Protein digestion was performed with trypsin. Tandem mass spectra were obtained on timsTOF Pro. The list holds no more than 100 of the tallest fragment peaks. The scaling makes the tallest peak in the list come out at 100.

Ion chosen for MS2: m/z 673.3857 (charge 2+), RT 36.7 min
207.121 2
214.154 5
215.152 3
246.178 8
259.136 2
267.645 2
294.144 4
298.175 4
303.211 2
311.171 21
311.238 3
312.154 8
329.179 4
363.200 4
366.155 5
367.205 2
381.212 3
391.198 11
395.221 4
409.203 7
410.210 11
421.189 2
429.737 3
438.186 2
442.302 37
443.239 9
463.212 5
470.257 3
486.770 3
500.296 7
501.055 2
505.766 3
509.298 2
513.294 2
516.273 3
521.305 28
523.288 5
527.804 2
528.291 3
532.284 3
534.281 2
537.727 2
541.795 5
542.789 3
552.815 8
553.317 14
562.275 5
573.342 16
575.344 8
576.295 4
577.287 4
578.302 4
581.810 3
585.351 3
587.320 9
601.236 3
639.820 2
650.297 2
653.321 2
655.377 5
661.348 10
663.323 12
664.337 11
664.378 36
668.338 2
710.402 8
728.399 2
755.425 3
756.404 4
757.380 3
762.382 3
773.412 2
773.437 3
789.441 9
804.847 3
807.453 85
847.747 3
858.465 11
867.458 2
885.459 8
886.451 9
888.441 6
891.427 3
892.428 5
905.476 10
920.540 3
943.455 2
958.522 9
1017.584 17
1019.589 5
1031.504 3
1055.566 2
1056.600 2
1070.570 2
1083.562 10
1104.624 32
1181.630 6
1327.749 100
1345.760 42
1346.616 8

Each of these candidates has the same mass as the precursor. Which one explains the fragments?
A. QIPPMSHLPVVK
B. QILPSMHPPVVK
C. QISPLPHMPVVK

C, namely QISPLPHMPVVK.

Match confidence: 0.99
Ion assignments: y2 (246.178) | y4 (442.302) | y5 (573.342) | y6 (710.402) | y7 (807.453) | y8 (920.540) | y9 (1017.584) | y9(2+) (509.298) | y10 (1104.624) | y10(2+) (552.815) | b3 (329.179) | b7 (773.437) | b3-H2O (311.171) | b3-NH3 (312.154) | b4-NH3 (409.203) | b5-H2O (521.305) | b7-H2O (755.425) | b7-NH3 (756.404) | b8-H2O (886.451) | b10-NH3 (1083.562) | b10-H2O(2+) (541.795) | a2 (214.154) | parent-H2O(2+) (664.378) | parent (1345.760) | int(ISP) (298.175) | int(PHMP) (463.212) | int(PLPHM) (576.295) | int(PHMPVV) (661.348)